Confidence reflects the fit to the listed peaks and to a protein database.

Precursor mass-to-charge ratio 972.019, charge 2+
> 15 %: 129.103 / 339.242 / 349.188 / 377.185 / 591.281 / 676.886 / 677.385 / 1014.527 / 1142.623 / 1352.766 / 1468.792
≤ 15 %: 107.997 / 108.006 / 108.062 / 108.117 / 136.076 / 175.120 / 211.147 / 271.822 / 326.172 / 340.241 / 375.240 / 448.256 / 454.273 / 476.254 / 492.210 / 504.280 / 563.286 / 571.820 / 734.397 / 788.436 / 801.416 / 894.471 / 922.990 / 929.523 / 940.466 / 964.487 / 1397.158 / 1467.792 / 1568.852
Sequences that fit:
1) VGGYVDPLKPEGQVELSR - 99%
Chemical formula: C86H139N23O28 | Calculated mass: 1942.0160 Da | Protein: Aldehyde ferredoxin oxidoreductase (GFC01_00320, A0A6N7IN37) | Neutral mass: 1942.023 Da | Order not shown by the fragments: V1-Y4, P7-L8, P10-E11, G12-V14, L16-S17
Peak labels:
ion	m/z
y1	175.120
y3	375.240
y4	504.280
y7	788.436
y9	1014.527
y10	1142.623
y10++	571.820
y12	1352.766
y12++	676.886
y13	1467.792
y13++	734.397
b4	377.185
b5	476.254
b6	591.281
b8	801.416
b9	929.523
a2	129.103
a4	349.188
a5	448.256
a6	563.286
internal PL	211.147
internal DPL	326.172
internal PLK	339.242
internal DPLK	454.273
immonium Y	136.076
y12++ M+1	677.385
y13 M+1	1468.792

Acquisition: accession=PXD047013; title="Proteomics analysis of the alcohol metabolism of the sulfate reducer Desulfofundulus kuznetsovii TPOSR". The specimen is from Desulfofundulus sp. TPOSR. Experimental condition: strain: TPOSR (DSM 110707); genome: GCF_011393055.1; material: cells; time: mid-exponential phase. For digestion, trypsin was used. Run on Orbitrap Exploris 480, fragmented with HCD.